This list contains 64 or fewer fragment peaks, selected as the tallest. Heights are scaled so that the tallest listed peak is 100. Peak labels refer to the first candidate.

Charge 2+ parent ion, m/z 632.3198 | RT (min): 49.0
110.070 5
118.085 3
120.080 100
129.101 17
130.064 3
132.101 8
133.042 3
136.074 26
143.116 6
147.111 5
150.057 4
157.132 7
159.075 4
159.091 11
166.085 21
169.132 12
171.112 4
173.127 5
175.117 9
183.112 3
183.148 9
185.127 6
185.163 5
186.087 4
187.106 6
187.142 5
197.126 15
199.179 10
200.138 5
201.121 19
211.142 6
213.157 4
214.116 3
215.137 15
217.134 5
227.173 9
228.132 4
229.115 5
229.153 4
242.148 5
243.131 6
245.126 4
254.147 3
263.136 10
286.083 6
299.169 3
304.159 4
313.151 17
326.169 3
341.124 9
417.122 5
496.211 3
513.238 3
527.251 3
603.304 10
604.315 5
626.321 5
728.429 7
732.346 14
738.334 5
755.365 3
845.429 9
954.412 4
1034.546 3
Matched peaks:
* 166.085 = y(1)
* 313.151 = y(2)
* 214.116 = b(2)
* 513.238 = b(5)
* 626.321 = b(6)
* 755.365 = b(7)
* 496.211 = b(5)-NH3
* 738.334 = b(7)-NH3
* 299.169 = internal ANI
* 326.169 = internal EPV
* 120.080 = imm F
Best hit: VNNANIEPVFF (prob. 85%); alternatively something else (prob. 15%)
Mods: none
Matched intensity: 31%
Bond coverage: 6 of 10
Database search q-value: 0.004
Precursor neutral mass: 1262.625 Da

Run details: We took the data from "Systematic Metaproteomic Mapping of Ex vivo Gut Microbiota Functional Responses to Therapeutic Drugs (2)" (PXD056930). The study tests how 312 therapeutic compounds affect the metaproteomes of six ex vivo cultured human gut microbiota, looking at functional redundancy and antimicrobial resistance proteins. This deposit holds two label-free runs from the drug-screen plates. The sample: organism: human gut metagenome; material: feces (ex vivo cultured gut microbiota). Proteins were proteolysed with trypsin. The instrument in this experiment was Orbitrap Exploris 480; ions were fragmented by HCD.